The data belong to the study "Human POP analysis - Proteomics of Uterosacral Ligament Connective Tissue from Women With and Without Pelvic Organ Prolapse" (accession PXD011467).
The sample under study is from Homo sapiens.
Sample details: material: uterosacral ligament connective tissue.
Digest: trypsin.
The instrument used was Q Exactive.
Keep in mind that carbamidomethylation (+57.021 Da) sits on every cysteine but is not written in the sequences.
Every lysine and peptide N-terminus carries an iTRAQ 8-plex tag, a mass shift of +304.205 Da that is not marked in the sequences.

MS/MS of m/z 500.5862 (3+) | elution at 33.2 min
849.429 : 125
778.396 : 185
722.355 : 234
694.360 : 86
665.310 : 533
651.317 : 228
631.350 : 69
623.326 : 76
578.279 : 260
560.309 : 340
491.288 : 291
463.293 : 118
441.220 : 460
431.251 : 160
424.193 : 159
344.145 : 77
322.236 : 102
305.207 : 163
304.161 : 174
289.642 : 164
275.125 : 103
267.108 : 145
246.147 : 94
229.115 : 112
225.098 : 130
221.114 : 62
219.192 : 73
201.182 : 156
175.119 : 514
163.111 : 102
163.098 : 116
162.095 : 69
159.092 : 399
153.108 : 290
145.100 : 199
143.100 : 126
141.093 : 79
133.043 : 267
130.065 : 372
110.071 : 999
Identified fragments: 175.12 [y1 +R], 304.16 [y2 +E], 441.22 [y3 +H], 221.11 [y3^2], 578.28 [y4 +H], 289.64 [y4^2], 665.31 [y5 +S], 778.40 [y6 +L], 849.43 [y7 +A], 491.29 [b1 +W], 651.32 [b2 +C], 722.36 [b3 +A], 424.19 [y3-NH3], 463.29 [a1], 623.33 [a2], 694.36 [a3], 225.10 [SH internal], 267.11 [HE internal], 275.13 [HH internal], 110.07 [immonium H], 133.04 [immonium C(cam)], 159.09 [immonium W]
Best candidate: WCALSHHER
Conf.: almost certain
Modified residues: only the fixed ones; Chemical formula: C58[13C]7H98N21[15N]O17S; Theoretical neutral mass: 1498.7406 Da; Explained intensity: 68%; Taxon: Homo sapiens; Stretches of unproven order: none